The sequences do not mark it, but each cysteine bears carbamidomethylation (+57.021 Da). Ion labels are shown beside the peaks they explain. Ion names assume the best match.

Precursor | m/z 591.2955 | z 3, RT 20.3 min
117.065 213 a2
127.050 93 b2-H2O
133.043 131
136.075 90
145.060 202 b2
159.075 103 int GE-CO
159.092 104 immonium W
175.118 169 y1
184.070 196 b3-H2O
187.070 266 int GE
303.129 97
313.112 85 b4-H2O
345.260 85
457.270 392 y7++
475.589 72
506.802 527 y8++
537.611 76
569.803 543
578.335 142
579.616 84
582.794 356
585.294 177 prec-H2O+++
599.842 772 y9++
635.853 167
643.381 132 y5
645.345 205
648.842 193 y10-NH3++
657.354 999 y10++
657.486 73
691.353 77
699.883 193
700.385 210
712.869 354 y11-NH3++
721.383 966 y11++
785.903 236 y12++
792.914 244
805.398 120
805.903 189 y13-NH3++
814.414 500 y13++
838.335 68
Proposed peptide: GSGEQDWVNRPK[Carbamyl]TVR (confidence 85%)
Calculated monoisotopic mass: 1770.8761 Da | Intensity explained: 69% | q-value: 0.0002 | Protein: Interferon regulatory factor 2-binding protein 2 (IRF2BP2, Q7Z5L9) | Position in protein: 292-306 | Organism: Homo sapiens | Observed mass: 1770.865 Da | Stretches of unproven order: G1-S2, N9-R10, P11-V14

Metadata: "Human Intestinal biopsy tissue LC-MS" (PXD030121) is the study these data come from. The sample was obtained from Homo sapiens. The sample: material: colon biopsy tissue; clinical group: severe ulcerative colitis; treatment: none (no infliximab history). The peptides come from proteins digested with trypsin. Acquisition: HCD on Orbitrap Exploris 480.